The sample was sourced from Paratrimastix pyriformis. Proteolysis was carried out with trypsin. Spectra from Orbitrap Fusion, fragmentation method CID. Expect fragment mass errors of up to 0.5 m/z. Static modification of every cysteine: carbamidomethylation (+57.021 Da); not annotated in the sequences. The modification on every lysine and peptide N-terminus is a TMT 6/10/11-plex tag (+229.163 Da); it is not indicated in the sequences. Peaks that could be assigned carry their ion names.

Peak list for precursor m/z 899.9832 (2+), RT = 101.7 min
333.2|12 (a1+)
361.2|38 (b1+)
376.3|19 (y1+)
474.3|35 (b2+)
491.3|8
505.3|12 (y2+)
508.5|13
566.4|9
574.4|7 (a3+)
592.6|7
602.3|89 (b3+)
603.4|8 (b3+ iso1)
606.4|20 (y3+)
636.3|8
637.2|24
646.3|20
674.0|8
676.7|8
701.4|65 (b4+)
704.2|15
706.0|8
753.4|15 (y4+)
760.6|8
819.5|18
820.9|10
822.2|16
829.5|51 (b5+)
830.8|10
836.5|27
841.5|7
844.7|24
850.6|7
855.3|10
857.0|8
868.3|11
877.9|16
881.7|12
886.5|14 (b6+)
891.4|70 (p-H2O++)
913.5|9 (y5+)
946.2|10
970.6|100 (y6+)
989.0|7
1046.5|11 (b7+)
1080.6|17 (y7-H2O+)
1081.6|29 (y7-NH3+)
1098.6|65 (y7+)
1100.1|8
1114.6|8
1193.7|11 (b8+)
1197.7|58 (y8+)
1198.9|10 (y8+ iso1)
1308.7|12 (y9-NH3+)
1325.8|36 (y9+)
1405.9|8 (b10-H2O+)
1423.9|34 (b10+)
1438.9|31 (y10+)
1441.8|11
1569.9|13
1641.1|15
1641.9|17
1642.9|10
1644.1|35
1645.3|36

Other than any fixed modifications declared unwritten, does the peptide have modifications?
No reportable modification.

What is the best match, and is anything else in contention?
MLQVQGCFTEK
Probability correct: 99%

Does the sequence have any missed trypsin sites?
No.

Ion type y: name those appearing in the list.
y1, y2, y3, y4, y5, y6, y7, y8, y9 and y10.

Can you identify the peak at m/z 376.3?
The peak at m/z 376.3 is y1+: the last residue (K), charge 1+.

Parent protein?
Nuclear RNA export factor (PAPYR_4148, A0ABQ8UQD8), residues 656 to 666.